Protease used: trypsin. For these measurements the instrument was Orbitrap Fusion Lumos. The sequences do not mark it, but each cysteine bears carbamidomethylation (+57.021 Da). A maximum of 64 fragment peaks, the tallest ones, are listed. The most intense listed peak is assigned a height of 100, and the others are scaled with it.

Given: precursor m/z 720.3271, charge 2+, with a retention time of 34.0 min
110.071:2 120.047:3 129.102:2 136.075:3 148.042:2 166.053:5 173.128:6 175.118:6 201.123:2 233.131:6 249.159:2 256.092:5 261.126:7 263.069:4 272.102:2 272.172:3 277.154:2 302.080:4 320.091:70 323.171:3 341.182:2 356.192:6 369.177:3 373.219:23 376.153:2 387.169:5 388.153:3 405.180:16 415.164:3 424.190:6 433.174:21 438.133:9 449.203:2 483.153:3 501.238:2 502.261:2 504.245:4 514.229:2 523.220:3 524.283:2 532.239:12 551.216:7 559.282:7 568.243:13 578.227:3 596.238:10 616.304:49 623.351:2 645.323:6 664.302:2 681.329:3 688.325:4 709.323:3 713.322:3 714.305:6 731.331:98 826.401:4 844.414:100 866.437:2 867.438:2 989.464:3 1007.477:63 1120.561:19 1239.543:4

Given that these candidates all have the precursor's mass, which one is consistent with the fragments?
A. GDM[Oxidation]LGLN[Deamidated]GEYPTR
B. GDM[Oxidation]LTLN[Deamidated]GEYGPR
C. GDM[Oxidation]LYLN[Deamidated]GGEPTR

Candidate C. Matches (b and y ions) = 7 for A, 7 for B and 14 for C.

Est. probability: 0.99
Matched peaks:
- y1, 175.118
- y3, 373.219
- y4, 502.261
- y5, 559.282
- y6, 616.304
- y7, 731.331
- y8, 844.414
- y9, 1007.477
- y9^2+, 504.245
- y10, 1120.561
- b3, 320.091
- b4, 433.174
- b5, 596.238
- b6, 709.323
- y3-17, 356.192
- y7-18, 713.322
- y7-17, 714.305
- y8-18, 826.401
- y9-18, 989.464
- b3-64, 256.092
- b3-18, 302.080
- b4-64, 369.177
- b4-18, 415.164
- b5-64, 532.239
- b5-18, 578.227
- b6-64, 645.323
- a4, 405.180
- a5, 568.243
- a6, 681.329
- p-64^2+, 688.325
- int(M[Oxidation]L-28), 233.131
- int(LY-28), 249.159
- int(M[Oxidation]L), 261.126
- int(DM[Oxidation]), 263.069
- int(LY), 277.154
- int(DM[Oxidation]L), 376.153
- int(M[Oxidation]LY), 424.190
- int(YLN[Deamidated]G), 449.203
- imm(Y), 136.075